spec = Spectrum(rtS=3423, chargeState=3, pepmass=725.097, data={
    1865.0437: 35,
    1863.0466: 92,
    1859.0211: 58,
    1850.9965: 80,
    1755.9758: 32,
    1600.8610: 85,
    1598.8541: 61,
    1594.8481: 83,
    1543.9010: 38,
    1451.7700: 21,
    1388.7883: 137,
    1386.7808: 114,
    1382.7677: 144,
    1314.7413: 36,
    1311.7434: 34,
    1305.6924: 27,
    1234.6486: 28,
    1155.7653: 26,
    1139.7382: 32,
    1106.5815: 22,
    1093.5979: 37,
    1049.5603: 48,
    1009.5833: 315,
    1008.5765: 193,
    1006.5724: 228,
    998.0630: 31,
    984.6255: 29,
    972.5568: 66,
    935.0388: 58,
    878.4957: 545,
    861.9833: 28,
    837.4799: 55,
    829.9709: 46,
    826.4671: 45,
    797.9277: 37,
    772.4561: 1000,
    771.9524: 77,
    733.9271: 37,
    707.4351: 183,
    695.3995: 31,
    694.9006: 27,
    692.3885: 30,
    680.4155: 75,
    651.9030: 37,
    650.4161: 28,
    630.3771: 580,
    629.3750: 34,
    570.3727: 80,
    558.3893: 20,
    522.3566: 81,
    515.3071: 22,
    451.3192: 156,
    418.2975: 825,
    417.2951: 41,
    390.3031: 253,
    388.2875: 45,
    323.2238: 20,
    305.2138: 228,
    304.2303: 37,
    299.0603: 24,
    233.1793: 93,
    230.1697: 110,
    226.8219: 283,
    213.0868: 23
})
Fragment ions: y1 +K[TMTpro] 451.3192, y2 +A 522.3566, y3 +Q 650.4161, y4 +G 707.4351, y5 +K[TMTpro] 1139.7382, y5++ 570.3727, y6++ +Y 651.9030, y7++ +G 680.4155, y9 +PS 1543.9010, y9++ 772.4561, y9+++ 515.3071, y10++ +D 829.9709, y11 +P 1755.9758, y11++ 878.4957, b1 +[TMTpro]-L 418.2975, b3 +PD 630.3771, b8++ 733.9271, b10++ +GQ 826.4671, b11++ +A 861.9833, a1 390.3031, internal PD 213.0868, internal PSGYK[TMTpro] 837.4799, intact tag 305.2138
Peptide: [TMTpro]-LPDPSGYK[TMTpro]GQAK[TMTpro] (0.99)
Chemical formula: C80[13C]21H164N18[15N]6O27; Monoisotopic mass: 2172.2724 Da; Matched intensity: 60%; Bond coverage: 10 of 11; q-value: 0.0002; Residues whose order the peaks leave open: P4-S5

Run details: Source organism: Bdellovibrio bacteriovorus HD100. The sample: strain: HD100 and K-12 MG1655; material: cell pellet; genotype: wild type; medium: Ca/HEPES buffer. Digested with trypsin. Run on Orbitrap Fusion Lumos.